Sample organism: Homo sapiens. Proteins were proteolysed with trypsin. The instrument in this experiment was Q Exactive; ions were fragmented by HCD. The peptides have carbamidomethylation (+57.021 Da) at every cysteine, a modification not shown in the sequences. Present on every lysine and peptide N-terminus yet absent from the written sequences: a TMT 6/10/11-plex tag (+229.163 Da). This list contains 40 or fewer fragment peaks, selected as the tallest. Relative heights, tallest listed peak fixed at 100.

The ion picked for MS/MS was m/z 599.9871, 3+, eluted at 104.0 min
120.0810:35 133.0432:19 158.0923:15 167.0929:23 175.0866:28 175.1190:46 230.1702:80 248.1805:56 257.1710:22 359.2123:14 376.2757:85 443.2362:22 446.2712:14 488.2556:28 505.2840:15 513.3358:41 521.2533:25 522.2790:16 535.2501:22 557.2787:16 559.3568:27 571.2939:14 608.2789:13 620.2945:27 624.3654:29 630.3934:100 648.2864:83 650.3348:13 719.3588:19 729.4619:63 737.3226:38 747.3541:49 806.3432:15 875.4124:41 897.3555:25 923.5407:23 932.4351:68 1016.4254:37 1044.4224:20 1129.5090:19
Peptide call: EECVQGHVAIVTAR - 0.99
PTMs: only the fixed ones | Intensity explained: 53% | Protein match: Leucine-zipper-like transcriptional regulator 1 (LZTR1, Q8N653) | Residues: 453-466 | Taxon: Homo sapiens | Measured neutral mass: 1796.939 Da | Order not fixed by the main ion series: V11-A13
Annotation:
133.0432: immonium C(cam)
158.0923: y1-NH3
175.1190: y1
230.1702: intact tag
359.2123: b1
446.2712: y4
488.2556: b2
535.2501: b7^2
559.3568: y5
630.3934: y6
648.2864: b3
719.3588: a4
729.4619: y7
747.3541: b4
875.4124: b5
923.5407: y9
932.4351: b6